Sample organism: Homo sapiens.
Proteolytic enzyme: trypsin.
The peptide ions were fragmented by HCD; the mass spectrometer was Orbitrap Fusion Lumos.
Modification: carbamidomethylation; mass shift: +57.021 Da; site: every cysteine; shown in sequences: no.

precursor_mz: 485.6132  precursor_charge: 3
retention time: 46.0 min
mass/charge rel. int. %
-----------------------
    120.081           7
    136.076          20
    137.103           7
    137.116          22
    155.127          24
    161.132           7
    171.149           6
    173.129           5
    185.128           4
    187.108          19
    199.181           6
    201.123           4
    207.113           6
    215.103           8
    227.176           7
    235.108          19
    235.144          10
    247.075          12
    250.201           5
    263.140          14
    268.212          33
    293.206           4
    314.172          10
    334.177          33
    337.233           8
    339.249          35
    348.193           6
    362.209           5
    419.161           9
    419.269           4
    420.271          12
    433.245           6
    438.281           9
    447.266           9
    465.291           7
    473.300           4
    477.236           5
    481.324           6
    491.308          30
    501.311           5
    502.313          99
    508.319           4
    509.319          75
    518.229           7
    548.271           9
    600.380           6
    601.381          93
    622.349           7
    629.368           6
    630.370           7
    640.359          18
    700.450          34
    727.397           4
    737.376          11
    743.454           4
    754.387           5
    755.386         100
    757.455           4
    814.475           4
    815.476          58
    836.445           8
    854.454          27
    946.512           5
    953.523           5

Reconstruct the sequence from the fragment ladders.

Neutral precursor mass: 1453.818 Da, from m/z 485.6132 at charge 3+.

The y ladder begins at 19.018 (water plus a proton) and is read from the C-terminus:
y1 155.127: +136.109 = K(+8.01)
y2 268.212: +113.085 = L/I
y3 339.249: +71.037 = A
y4 502.313: +163.064 = Y
y5 601.381: +99.068 = V
y6 700.450: +99.069 = V
y7 815.476: +115.026 = D
y8 946.512: +131.036 = M
End of the y ladder to MH+: 508.31 = an unassigned stretch

b ladder, read from the N-terminal end, beginning with a proton (1.007):
b ion 337.233: +336.226 = an unassigned stretch
b ion 438.281: +101.048 = T
b ion 509.319: +71.038 = A
b ion 640.359: +131.040 = M
b ion 755.386: +115.027 = D
b ion 854.454: +99.068 = V
b ion 953.523: +99.069 = V

What the steps support is <336.226>TAMDVVYALK(+8); they leave the rest open. Each L may be isoleucine.

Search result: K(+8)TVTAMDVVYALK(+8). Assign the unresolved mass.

K(+8)TV weighs 336.225, for the gap of 336.226.
Whole peptide: calculated 1453.819 Da, measured 1453.818.

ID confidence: 99%
Labelled peaks: y1 = 155.127, y2 = 268.212, y3 = 339.249, y4 = 502.313, y5 = 601.381, y6 = 700.450, y7 = 815.476, y8 = 946.512, b3 = 337.233, b4 = 438.281, b5 = 509.319, b6 = 640.359, b7 = 755.386, b8 = 854.454, b9 = 953.523, y1-H2O = 137.116, y2-H2O = 250.201, b4-H2O = 420.271, b5-H2O = 491.308, b6-H2O = 622.349, b7-H2O = 737.376, b8-H2O = 836.445, a5 = 481.324, int. TV-CO = 173.129, int. AL = 185.128, int. DV-CO = 187.108, int. TV = 201.123, int. YA-CO = 207.113, int. DV = 215.103, int. YA = 235.108, int. VY-CO = 235.144, int. MD = 247.075, int. VY = 263.140, int. DVV = 314.172, int. VYA = 334.177, int. YAL = 348.193, int. VVY = 362.209, int. TAMD = 419.161, int. VVYA = 433.245, int. DVVY = 477.236, Y immonium = 136.076